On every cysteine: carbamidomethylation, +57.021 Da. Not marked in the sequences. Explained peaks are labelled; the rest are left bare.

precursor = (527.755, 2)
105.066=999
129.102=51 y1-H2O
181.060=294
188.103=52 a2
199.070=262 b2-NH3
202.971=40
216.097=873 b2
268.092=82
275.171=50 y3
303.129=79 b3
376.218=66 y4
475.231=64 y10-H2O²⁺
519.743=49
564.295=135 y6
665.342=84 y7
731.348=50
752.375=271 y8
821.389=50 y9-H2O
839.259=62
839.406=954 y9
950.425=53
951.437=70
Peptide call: SQSSTSTTGAK
Match probability: 0.99
Competing matches: none found
Mods: none
Chemical formula: C40H71N13O20
Calculated mass: 1053.4938 Da
Backbone bonds with an ion: 6 of 10
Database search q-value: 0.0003
Species: Homo sapiens

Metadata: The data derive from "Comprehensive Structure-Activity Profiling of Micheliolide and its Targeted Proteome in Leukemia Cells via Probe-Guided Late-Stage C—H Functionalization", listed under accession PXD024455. The sample analysed here came from Homo sapiens. Experimental condition: strain: M9-ENL1; material: cell lysate; extract: neutravidin pull-down with biotinylated micheliolide probe. The digest was prepared with trypsin. Mass spectrometer: Q Exactive Plus. Fragmentation method: HCD.